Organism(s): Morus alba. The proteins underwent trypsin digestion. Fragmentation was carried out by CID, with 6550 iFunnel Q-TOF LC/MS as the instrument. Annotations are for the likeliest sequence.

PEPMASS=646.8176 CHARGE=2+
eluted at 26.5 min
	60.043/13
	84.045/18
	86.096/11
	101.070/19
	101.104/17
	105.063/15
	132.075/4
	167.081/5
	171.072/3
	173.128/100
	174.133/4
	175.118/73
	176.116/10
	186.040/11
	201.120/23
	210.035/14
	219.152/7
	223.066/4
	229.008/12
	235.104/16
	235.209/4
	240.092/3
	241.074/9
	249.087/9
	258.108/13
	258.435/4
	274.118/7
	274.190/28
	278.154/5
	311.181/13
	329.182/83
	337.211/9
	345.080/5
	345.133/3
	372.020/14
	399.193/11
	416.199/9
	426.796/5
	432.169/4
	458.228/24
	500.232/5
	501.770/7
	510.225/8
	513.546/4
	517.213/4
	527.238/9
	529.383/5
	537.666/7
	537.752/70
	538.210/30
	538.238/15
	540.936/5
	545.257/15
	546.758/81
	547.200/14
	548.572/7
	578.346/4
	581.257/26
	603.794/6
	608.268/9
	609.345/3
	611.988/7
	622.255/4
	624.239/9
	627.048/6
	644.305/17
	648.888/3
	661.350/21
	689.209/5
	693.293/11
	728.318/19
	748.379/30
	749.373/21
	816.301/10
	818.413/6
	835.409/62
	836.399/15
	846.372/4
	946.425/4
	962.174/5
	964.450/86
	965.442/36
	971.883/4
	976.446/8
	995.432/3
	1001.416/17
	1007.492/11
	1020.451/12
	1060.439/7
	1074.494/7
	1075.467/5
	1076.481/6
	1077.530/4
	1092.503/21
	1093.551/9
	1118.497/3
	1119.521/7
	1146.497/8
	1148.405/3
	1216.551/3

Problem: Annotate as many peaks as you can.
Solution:
175.12,y1 +R
274.19,y2 +V
661.35,y5 +NC[Carbamidomethyl]I
748.38,y6 +S
835.41,y7 +S
964.45,y8 +E
1092.50,y9 +Q
546.76,y9++
201.12,b2 +SI
329.18,b3 +Q
458.23,b4 +E
545.26,b5 +S
1118.50,b10
946.43,y8-H2O
1074.49,y9-H2O
1075.47,y9-NH3
537.75,y9-H2O++
538.24,y9-NH3++
527.24,b5-H2O
728.32,b7-H2O
173.13,a2
258.11,int. QE
84.05,immonium E-H2O
86.10,immonium L/I
101.07,immonium Q
174.13,a2 isotope

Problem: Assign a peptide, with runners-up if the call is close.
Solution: {"SIQESSNC[Carbamidomethyl]IVR": "99%"}